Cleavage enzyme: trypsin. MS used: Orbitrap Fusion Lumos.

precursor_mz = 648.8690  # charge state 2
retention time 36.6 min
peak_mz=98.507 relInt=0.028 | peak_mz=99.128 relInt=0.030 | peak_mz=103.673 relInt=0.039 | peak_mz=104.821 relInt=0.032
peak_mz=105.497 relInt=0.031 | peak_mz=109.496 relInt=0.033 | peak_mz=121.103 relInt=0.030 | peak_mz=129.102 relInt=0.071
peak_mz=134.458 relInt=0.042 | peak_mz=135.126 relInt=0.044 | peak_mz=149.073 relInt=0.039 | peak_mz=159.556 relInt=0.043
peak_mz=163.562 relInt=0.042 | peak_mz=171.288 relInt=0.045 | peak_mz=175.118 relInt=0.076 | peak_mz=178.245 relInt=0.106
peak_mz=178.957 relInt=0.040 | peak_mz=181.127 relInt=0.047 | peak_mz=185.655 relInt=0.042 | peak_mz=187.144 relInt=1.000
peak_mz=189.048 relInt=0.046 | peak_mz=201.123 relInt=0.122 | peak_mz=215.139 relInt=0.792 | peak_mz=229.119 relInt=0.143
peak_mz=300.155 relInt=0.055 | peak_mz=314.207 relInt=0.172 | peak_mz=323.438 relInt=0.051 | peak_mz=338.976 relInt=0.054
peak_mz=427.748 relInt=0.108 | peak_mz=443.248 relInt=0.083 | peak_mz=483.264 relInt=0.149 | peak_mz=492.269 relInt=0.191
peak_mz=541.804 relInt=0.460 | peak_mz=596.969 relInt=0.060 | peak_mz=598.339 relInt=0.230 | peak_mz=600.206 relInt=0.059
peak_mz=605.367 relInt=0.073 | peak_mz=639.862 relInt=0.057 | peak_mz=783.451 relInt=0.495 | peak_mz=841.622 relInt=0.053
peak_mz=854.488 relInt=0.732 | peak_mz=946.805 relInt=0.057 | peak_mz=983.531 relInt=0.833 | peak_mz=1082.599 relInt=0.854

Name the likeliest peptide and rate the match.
{"TLVEAGKYFLR": "99%"}

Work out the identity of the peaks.
187.144 -> a2, 1082.599 -> y9, 983.531 -> y8, 215.139 -> b2, 854.488 -> y7, 783.451 -> y6, 541.804 -> y9²⁺, 598.339 -> y4, 492.269 -> y8²⁺, 314.207 -> b3, 483.264 -> y8-H2O²⁺, 229.119 -> int(VE), 201.123 -> int(VE-CO), 427.748 -> y7²⁺, 443.248 -> b4, 175.118 -> y1, 639.862 -> precursor-H2O²⁺, 300.155 -> int(VEA)

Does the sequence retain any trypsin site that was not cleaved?
Yes, 1: after K7.

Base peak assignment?
What appears at m/z 187.144 is a2, namely the first 2 residues (TL), charge 1+, minus CO.

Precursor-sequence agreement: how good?
Using the theoretical m/z of 648.8692, one obtains an error of -0.3 ppm.